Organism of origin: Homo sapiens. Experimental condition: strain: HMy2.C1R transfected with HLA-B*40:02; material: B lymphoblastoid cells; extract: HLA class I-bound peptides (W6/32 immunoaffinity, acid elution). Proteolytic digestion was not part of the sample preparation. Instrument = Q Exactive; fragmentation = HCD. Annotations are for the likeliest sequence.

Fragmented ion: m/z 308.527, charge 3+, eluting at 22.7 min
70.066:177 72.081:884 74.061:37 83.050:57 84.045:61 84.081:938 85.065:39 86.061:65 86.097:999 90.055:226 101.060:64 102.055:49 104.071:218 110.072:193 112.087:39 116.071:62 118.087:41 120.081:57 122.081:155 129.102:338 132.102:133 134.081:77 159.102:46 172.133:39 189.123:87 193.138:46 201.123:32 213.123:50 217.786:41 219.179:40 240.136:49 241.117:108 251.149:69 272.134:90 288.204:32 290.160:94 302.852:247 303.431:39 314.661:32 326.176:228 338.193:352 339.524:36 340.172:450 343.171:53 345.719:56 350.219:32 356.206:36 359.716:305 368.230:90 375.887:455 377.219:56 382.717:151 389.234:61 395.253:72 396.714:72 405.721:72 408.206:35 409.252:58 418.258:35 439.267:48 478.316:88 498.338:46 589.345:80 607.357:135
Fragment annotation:
72.081 immonium V
84.045 immonium E-H2O
84.081 immonium K-NH3
86.097 immonium L/I
90.055 y1
102.055 immonium E
110.072 immonium H
189.123 y2
240.136 b2-H2O
241.117 b2-NH3
302.852 prec-NH3+++
350.219 internal IHV
359.716 b6-NH3++
368.230 b6++
389.234 y7-H2O++
409.252 b7-NH3++
439.267 y4
478.316 internal VKIH
Leading candidate: KEVKIHVA, good, 90%
Chemical formula: C42H74N12O11
Calculated mass: 922.5600 Da
Explained intensity: 49%
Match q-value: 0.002
Taxon: Homo sapiens